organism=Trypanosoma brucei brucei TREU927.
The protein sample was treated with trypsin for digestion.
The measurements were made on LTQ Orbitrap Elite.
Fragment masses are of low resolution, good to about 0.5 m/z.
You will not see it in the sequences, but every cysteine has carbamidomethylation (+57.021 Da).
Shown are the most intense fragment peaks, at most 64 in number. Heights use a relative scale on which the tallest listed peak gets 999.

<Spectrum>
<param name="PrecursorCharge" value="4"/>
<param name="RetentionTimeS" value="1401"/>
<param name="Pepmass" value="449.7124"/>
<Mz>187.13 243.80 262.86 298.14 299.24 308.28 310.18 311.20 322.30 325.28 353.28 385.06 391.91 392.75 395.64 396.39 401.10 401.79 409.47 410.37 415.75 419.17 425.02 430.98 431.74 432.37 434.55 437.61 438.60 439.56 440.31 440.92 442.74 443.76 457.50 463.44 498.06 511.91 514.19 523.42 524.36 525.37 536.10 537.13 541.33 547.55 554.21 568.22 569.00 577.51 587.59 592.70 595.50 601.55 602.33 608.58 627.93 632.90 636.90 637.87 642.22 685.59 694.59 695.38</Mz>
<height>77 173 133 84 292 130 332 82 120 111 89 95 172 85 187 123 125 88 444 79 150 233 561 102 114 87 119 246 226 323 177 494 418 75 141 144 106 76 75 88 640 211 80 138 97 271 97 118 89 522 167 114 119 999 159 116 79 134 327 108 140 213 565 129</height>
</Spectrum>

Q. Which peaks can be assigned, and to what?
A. {"y2+": 310.18, "y3+": 409.47, "y4+": 524.36, "y5+": 595.50, "y9++": 577.51, "y10++": 642.22, "b5+": 514.19, "b9++": 537.13, "b10++": 601.55, "b11++": 636.90, "b11+++": 425.02, "b12++": 694.59, "b11-H2O++": 627.93, "y3+ 13C": 410.37, "y4+ 13C": 525.37}

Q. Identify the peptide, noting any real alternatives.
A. GVHGYEDKWEADVYK
Confidence: firm, 99%

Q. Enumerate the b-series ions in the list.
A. b5, b9, b10, b11 and b12.